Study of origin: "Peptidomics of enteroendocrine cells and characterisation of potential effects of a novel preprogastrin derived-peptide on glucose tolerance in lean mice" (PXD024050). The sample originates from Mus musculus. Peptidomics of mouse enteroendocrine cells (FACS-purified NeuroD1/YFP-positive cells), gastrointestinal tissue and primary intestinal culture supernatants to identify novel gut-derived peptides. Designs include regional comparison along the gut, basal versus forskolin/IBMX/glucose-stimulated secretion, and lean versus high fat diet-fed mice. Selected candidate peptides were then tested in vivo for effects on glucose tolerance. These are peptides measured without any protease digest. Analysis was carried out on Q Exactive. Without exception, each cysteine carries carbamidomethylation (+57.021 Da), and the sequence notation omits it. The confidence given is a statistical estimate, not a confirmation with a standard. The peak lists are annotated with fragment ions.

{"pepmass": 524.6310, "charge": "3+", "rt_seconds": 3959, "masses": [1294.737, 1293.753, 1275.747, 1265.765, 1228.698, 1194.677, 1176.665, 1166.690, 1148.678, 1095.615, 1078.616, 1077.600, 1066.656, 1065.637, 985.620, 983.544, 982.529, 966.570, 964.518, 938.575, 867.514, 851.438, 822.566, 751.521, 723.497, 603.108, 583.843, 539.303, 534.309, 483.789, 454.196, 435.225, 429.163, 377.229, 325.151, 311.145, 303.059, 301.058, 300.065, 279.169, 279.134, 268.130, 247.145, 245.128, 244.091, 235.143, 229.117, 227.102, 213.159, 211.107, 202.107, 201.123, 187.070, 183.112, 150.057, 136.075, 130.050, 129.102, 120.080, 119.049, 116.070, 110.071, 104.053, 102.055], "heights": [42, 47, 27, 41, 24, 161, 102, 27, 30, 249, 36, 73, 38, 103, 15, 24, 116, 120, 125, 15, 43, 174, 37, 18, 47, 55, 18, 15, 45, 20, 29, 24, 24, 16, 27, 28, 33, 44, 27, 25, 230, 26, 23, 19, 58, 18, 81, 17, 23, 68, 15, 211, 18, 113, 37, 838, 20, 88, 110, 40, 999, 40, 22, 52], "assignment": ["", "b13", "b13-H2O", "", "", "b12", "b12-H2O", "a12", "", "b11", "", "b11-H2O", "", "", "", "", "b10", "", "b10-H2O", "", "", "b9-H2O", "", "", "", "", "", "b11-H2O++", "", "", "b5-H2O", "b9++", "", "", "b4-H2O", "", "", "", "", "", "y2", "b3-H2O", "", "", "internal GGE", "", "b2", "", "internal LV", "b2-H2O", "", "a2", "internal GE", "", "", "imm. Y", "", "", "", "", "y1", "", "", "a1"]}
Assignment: EVGGEALGRLLVVYP
How sure: secure, 99%
Mods: none
Molecular formula: C72H118N18O21
Mass error: -0.5 ppm
Observed mass: 1570.871 Da
Order taken from the database: E1-V2, G3-R9